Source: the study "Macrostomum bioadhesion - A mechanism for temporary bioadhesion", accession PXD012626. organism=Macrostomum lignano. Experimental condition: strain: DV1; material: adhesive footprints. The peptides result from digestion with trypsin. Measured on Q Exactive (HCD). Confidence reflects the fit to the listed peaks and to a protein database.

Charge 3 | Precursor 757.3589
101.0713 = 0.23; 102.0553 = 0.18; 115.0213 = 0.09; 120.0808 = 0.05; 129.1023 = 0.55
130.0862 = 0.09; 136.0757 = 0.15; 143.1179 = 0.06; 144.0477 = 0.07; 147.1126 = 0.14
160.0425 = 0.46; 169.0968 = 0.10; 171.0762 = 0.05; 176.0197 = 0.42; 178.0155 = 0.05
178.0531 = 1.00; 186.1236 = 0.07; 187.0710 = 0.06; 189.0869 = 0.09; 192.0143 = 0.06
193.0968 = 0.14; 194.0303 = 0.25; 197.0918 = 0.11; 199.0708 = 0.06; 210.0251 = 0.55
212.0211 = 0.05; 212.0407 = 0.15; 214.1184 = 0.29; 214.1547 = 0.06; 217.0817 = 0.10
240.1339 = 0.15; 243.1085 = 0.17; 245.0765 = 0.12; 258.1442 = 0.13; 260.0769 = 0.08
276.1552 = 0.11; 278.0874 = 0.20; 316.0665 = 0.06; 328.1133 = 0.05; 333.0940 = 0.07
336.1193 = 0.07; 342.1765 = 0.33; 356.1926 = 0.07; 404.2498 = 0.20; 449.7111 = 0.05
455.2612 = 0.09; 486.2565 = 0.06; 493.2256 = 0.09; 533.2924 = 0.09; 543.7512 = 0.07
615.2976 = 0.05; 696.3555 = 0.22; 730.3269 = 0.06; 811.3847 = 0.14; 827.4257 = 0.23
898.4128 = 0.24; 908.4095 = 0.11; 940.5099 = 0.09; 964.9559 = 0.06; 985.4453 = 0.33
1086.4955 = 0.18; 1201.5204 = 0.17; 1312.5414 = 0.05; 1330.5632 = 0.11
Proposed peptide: VNQIKDEIEDTSSDYEKEK
Certainty: high
Calculated monoisotopic mass: 2269.0598 Da | Bonds covered: 15 of 18 | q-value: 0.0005 | Order taken from the database: V1-N2, K5-E7
Identified fragments:
101.0713 = 0.23 Imm-Q; 102.0553 = 0.18 Imm-E; 115.0213 = 0.09 ?; 120.0808 = 0.05 ?; 129.1023 = 0.55 y1-H2O
130.0862 = 0.09 y1-NH3; 136.0757 = 0.15 Imm-Y; 143.1179 = 0.06 ?; 144.0477 = 0.07 ?; 147.1126 = 0.14 y1
160.0425 = 0.46 ?; 169.0968 = 0.10 ?; 171.0762 = 0.05 ?; 176.0197 = 0.42 ?; 178.0155 = 0.05 ?
178.0531 = 1.00 ?; 186.1236 = 0.07 a2; 187.0710 = 0.06 ?; 189.0869 = 0.09 ?; 192.0143 = 0.06 ?
193.0968 = 0.14 ?; 194.0303 = 0.25 ?; 197.0918 = 0.11 b2-NH3; 199.0708 = 0.06 ?; 210.0251 = 0.55 ?
212.0211 = 0.05 ?; 212.0407 = 0.15 ?; 214.1184 = 0.29 b2; 214.1547 = 0.06 ?; 217.0817 = 0.10 ?
240.1339 = 0.15 ?; 243.1085 = 0.17 ?; 245.0765 = 0.12 ?; 258.1442 = 0.13 y2-H2O; 260.0769 = 0.08 ?
276.1552 = 0.11 y2; 278.0874 = 0.20 ?; 316.0665 = 0.06 ?; 328.1133 = 0.05 ?; 333.0940 = 0.07 ?
336.1193 = 0.07 ?; 342.1765 = 0.33 b3; 356.1926 = 0.07 int(NQI); 404.2498 = 0.20 y3; 449.7111 = 0.05 y7++
455.2612 = 0.09 b4; 486.2565 = 0.06 int(IKDE); 493.2256 = 0.09 y8++; 533.2924 = 0.09 y4; 543.7512 = 0.07 y9++
615.2976 = 0.05 ?; 696.3555 = 0.22 y5; 730.3269 = 0.06 ?; 811.3847 = 0.14 y6; 827.4257 = 0.23 b7
898.4128 = 0.24 y7; 908.4095 = 0.11 y15++; 940.5099 = 0.09 b8; 964.9559 = 0.06 y16++; 985.4453 = 0.33 y8
1086.4955 = 0.18 y9; 1201.5204 = 0.17 y10; 1312.5414 = 0.05 y11-H2O; 1330.5632 = 0.11 y11